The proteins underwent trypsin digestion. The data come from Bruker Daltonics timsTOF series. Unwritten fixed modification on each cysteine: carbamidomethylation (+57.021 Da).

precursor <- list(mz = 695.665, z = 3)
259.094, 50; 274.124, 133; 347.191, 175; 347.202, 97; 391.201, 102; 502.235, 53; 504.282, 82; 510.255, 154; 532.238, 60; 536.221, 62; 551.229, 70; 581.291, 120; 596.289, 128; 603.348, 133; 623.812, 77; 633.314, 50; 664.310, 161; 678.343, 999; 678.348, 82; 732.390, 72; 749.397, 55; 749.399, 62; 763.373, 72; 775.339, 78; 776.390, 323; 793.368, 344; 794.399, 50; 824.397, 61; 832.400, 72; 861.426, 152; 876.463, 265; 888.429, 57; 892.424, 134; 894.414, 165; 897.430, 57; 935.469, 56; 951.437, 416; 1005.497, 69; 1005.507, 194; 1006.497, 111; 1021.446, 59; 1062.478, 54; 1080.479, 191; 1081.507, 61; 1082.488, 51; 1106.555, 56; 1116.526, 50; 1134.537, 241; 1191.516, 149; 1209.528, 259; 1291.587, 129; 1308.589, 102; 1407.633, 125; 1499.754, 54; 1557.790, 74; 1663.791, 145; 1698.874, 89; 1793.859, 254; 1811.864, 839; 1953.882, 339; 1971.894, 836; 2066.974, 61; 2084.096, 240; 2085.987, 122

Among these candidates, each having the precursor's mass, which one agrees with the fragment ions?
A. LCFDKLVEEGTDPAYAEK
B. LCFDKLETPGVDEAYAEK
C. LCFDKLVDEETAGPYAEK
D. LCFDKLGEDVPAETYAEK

The answer is A, LCFDKLVEEGTDPAYAEK.

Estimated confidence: very high
Assignments:
259.094: EE internal
274.124: b2
347.191: y3
504.282: FDKL internal
510.255: y4
532.238: y10-NH3^2+
536.221: b4
551.229: CFDK internal
581.291: y5
596.289: b10^2+
664.310: b5
678.348: y6
793.368: y7
824.397: y15-NH3^2+
876.463: b7
894.414: y8
897.430: y16-H2O^2+
951.437: y9
1005.507: b8
1062.478: y10-H2O
1080.479: y10
1106.555: a9
1116.526: b9-H2O
1134.537: b9
1191.516: y11-H2O
1209.528: y11
1308.589: y12
1407.633: b12
1793.859: y16-H2O
1811.864: y16
1953.882: y17-H2O
1971.894: y17